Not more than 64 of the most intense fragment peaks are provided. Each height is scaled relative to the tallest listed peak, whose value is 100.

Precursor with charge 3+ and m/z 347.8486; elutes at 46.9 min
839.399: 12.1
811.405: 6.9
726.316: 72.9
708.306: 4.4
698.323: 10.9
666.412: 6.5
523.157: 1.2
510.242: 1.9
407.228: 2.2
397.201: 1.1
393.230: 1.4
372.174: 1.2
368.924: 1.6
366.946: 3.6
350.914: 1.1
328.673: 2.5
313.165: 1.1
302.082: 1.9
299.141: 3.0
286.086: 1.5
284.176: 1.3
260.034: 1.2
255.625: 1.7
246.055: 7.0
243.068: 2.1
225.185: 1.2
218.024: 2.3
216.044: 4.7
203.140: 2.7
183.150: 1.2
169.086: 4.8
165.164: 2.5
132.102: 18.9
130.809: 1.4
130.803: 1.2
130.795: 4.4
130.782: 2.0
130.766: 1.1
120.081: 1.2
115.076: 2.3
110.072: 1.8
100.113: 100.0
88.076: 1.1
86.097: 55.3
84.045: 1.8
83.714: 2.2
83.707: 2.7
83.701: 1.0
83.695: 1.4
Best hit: HRTDSEIAL (prob. 99%)
Monoisotopic mass: 1040.5251 Da
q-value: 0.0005
Precursor neutral mass: 1040.524 Da
Residues the ladder does not order: H1-D4
Fragment matches:
726.316 b6
86.097 immonium L/I
132.102 y1
839.399 b7
698.323 a6
811.405 a7
708.306 b6-H2O
299.141 b5++
203.140 y2
510.242 b4
84.045 immonium E-H2O
110.072 immonium H
255.625 b4++

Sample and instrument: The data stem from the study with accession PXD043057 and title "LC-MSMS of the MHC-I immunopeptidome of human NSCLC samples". This sample is of Homo sapiens origin. Sample details: material: lung tumor tissue; clinical group: non-small cell lung carcinoma; extract: MHC class I immunoprecipitation (W6/32), eluted peptides. The peptides under study were measured in the absence of a protease digestion step. Instrument | orbitrap.